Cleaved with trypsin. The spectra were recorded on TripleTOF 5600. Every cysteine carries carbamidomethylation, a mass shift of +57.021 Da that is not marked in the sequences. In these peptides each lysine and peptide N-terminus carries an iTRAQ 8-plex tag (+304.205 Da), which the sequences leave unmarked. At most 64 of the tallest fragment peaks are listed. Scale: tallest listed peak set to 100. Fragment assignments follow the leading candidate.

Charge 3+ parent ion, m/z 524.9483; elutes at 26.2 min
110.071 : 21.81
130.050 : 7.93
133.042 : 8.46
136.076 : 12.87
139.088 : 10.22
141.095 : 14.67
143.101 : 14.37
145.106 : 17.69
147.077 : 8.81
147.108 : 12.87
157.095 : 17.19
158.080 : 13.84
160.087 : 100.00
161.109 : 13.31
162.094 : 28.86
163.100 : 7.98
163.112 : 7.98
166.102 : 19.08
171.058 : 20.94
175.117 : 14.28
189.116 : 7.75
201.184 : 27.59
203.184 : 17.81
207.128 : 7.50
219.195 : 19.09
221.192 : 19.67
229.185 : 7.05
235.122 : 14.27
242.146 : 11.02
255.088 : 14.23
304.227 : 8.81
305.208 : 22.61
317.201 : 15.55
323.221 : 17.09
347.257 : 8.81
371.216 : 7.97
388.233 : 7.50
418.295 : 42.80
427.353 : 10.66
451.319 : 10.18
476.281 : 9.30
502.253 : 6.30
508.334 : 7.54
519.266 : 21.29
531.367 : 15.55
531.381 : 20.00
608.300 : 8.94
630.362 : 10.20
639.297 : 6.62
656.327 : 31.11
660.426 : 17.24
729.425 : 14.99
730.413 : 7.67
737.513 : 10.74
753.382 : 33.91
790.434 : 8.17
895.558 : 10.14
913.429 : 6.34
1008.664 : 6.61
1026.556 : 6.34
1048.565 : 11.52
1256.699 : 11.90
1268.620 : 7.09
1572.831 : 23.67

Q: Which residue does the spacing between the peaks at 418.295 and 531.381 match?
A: Between the peaks lies a gap of 113.086, matching leucine or isoleucine (L/I), for which the residue mass is 113.084.

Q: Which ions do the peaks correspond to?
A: 175.117 y1 +R, 388.233 y3 +NV, 519.266 y4 +M, 656.327 y5 +H, 753.382 y6 +P, 913.429 y7 +C, 418.295 b1 +L, 531.381 b2 +L, 660.426 b3 +E, 502.253 y4-17, 639.297 y5-17, 1572.831 precursor, 110.071 imm. H, 133.042 imm. C(cam)

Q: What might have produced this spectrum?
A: LLECPHMNVR
Probability correct: 0.99

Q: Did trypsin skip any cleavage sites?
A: No missed cleavages.

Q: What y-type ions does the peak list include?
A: y1, y3, y4, y5, y6 and y7.

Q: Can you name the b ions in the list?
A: b1, b2 and b3.